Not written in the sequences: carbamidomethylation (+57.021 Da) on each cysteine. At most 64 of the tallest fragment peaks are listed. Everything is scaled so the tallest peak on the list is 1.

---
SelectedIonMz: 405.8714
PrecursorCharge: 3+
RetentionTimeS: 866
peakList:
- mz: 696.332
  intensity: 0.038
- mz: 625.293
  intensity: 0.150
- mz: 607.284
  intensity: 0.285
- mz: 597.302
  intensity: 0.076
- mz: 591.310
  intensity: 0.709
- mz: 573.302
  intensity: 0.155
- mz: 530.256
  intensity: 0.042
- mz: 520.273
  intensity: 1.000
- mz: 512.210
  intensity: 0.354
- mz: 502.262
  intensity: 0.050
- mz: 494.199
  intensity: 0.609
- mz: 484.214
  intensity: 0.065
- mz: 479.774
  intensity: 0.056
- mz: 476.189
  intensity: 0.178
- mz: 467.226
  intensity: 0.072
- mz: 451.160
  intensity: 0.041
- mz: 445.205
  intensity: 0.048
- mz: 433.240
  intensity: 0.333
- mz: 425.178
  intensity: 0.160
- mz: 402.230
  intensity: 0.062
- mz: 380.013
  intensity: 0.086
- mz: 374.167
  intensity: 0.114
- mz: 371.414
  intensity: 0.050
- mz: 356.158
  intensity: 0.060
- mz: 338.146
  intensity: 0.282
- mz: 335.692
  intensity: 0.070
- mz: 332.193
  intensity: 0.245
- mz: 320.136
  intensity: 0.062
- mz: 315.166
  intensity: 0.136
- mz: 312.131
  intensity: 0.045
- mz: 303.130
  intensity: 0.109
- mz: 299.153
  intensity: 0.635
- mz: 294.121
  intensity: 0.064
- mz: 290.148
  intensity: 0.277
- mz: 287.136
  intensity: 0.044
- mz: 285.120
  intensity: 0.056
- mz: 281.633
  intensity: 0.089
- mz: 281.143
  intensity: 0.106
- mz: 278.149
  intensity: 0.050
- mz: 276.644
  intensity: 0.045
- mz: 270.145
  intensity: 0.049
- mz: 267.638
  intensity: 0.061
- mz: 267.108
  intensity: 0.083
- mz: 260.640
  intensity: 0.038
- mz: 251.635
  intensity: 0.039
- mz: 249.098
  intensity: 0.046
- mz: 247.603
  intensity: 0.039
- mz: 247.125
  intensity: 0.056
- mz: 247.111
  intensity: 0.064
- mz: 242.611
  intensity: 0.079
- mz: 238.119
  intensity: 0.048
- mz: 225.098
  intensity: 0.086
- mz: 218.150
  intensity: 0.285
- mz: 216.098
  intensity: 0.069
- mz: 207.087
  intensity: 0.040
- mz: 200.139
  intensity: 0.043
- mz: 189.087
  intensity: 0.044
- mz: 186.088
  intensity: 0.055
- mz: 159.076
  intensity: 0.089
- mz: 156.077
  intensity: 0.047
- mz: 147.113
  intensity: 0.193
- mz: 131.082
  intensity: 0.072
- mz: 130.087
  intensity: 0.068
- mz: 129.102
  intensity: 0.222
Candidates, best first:
1. AEHSSIASTNAK	very strong, 99%
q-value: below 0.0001; Protein: Nucleoprotein TPR (LOC113495827, A0A7E5VQQ7); Protein's organism: Trichoplusia ni
Peak labels: 129.102 -> y1-H2O | 130.087 -> y1-NH3 | 131.082 -> internal AS-CO | 147.113 -> y1 | 159.076 -> internal AS | 186.088 -> internal NA | 189.087 -> internal ST | 200.139 -> y2-H2O | 207.087 -> internal HS-H2O | 216.098 -> internal TN | 218.150 -> y2 | 225.098 -> internal HS | 247.603 -> b5-H2O^2 | 249.098 -> internal EH-H2O | 251.635 -> y5-H2O^2 | 260.640 -> y5^2 | 267.108 -> internal EH | 285.120 -> internal STN-H2O | 287.136 -> internal TNA | 294.121 -> internal HSS-H2O | 303.130 -> internal STN | 312.131 -> internal HSS | 315.166 -> y3-NH3 | 320.136 -> b3-H2O | 332.193 -> y3 | 338.146 -> b3 | 374.167 -> internal ASTN | 425.178 -> b4 | 433.240 -> y4 | 484.214 -> a5 | 494.199 -> b5-H2O | 502.262 -> y5-H2O | 512.210 -> b5 | 520.273 -> y5 | 573.302 -> y6-H2O | 591.310 -> y6 | 597.302 -> a6 | 607.284 -> b6-H2O | 625.293 -> b6 | 696.332 -> b7

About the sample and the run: Species of origin: Trichoplusia ni. The sample: strain: High Five cells; material: purified recombinant human UBR4/KCMF1/CALM1 complex with copurified insect proteins; extract: HisTrap affinity and size-exclusion purification. The protease used was trypsin. MS/MS on Orbitrap Exploris 480, fragmentation by HCD.